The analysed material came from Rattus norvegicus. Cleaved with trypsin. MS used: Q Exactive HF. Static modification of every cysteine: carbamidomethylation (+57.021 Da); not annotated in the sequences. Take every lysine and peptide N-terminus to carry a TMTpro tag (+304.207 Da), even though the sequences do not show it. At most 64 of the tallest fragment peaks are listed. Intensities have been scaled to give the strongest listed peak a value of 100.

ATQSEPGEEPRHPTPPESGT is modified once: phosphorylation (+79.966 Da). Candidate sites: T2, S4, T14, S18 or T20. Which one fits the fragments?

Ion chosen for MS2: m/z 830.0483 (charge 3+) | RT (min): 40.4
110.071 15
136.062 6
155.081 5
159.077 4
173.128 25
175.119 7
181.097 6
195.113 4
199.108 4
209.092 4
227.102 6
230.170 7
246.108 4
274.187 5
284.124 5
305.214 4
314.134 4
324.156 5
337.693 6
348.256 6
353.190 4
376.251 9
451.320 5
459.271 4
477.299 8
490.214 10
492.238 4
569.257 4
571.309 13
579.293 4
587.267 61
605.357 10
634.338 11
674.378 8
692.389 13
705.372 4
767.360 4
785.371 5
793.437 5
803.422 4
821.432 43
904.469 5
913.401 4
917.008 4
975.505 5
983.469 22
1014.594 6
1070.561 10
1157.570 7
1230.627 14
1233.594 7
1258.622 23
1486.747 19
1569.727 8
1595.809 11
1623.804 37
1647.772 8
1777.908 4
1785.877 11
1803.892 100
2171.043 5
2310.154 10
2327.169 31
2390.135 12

With the modification at T14, the peptide reads ATQSEPGEEPRHPT(ph)PPESGT. Fits T14, not S18: y(5) at 490.214 and y(6) at 587.267. A modification at T14 accounts for y(5) at 490.214 and y(6) at 587.267, whereas one at T20 does not. When tested against b(5) at 821.432, b(11) at 1486.747 and b(12) at 1623.804, the placement at T14 holds and the placement at S4 does not.

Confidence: 0.99
Peaks accounted for: {"110.071": "immonium H", "155.081": "PG internal", "159.077": "y(2)-H2O", "195.113": "PP internal", "199.108": "EP-CO internal", "209.092": "EP-H2O internal", "227.102": "EP internal", "246.108": "y(3)-H2O", "284.124": "EPG internal", "305.214": "tag ion", "314.134": "SEP internal", "324.156": "PPE internal", "348.256": "a(1)", "376.251": "b(1)", "477.299": "b(2)", "490.214": "y(5)", "569.257": "y(6)-H2O", "579.293": "y(11)-H3PO4++", "587.267": "y(6)", "605.357": "b(3)", "674.378": "b(4)-H2O", "692.389": "b(4)", "767.360": "y(8)-H3PO4", "785.371": "y(15)-H3PO4++", "793.437": "a(5)", "803.422": "b(5)-H2O", "821.432": "b(5)", "975.505": "b(7)", "1157.570": "y(11)-H3PO4", "1233.594": "b(9)", "1486.747": "b(11)", "1569.727": "y(15)-H3PO4", "1595.809": "a(12)", "1623.804": "b(12)", "1803.892": "b(14)-H3PO4"}